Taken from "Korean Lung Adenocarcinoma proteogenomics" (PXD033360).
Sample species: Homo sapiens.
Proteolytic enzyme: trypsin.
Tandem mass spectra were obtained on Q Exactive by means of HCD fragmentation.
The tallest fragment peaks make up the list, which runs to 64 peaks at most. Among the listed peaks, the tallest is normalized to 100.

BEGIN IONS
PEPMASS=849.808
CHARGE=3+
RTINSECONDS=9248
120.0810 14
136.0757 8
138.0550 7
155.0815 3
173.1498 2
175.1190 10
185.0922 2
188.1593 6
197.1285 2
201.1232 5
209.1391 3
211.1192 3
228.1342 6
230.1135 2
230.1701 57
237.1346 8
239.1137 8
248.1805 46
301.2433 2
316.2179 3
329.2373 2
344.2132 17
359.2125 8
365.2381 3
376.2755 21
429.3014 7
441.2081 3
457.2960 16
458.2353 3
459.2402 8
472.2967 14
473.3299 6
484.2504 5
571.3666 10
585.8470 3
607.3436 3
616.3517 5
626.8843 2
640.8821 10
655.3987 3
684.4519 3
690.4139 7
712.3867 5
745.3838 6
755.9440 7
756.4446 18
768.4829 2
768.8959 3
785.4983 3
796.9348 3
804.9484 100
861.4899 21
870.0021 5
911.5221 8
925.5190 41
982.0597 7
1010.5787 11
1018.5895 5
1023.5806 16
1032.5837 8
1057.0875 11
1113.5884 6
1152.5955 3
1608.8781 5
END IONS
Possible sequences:
- [TMT6plex]-NLPTINRLEVGGDIQLTHVQT 99%
Intensity explained: 55%; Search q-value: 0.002; Protein match: Galectin-9 (LGALS9, O00182); Location: 335-355; Protein's organism: Homo sapiens; Order not fixed by the main ion series: P3-T4, N6-E9, G11-D13, H18-T21
Interpreted peaks: 484.2504 (y4), 344.2132 (b1), 457.2960 (b2), 655.3987 (b4), 768.4829 (b5), 640.8821 (b9(2+)), 690.4139 (b10(2+)), 1608.8781 (b13), 804.9484 (b13(2+)), 861.4899 (b14(2+)), 925.5190 (b15(2+)), 982.0597 (b16(2+)), 1032.5837 (b17(2+)), 230.1135 (y2-H2O), 1023.5806 (b17-H2O(2+)), 316.2179 (a1), 429.3014 (a2), 209.1391 (internal HV-CO), 211.1192 (internal TH-CO), 228.1342 (internal IN), 237.1346 (internal HV), 239.1137 (internal TH), 230.1701 (tag ion)